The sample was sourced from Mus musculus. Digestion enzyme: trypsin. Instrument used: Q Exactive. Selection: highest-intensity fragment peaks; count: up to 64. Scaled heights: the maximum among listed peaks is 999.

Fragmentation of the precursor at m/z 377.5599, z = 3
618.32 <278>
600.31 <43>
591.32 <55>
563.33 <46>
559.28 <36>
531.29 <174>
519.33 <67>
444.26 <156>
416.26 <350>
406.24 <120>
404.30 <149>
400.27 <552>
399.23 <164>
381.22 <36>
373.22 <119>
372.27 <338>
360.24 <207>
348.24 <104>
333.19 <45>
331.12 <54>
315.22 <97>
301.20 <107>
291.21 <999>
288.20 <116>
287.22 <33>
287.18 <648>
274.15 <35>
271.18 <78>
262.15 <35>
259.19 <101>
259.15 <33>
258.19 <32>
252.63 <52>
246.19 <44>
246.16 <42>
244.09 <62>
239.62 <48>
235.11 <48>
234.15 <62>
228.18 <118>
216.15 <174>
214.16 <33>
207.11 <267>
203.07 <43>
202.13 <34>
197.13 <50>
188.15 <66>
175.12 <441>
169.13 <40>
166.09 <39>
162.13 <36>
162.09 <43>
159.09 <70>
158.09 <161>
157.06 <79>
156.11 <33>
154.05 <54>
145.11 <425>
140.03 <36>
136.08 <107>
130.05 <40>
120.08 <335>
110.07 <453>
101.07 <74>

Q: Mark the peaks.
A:
ion	m/z
b2	287.18
b3	400.27
y1	175.12
intact tag	145.11
y3	416.26
a3	372.27
y5	618.32
y4	531.29
b1	216.15
y3-NH3	399.23
y1-NH3	158.09
y2	288.20
a2	259.19
y2-NH3	271.18
Imm-Q	101.07
a1	188.15
int(DQ)	244.09
int(SDQ)	331.12
y5-H2O	600.31
int(SD)	203.07

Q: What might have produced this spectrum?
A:
1) (+144.10)-AALLSDQLR	0.99

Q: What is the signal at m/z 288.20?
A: The ion y2 accounts for m/z 288.20: the last 2 residues (LR), charge 1+.

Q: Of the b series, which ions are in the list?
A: b1, b2 and b3.

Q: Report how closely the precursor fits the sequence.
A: Against the calculated m/z of 377.5598, the error is +0.1 ppm.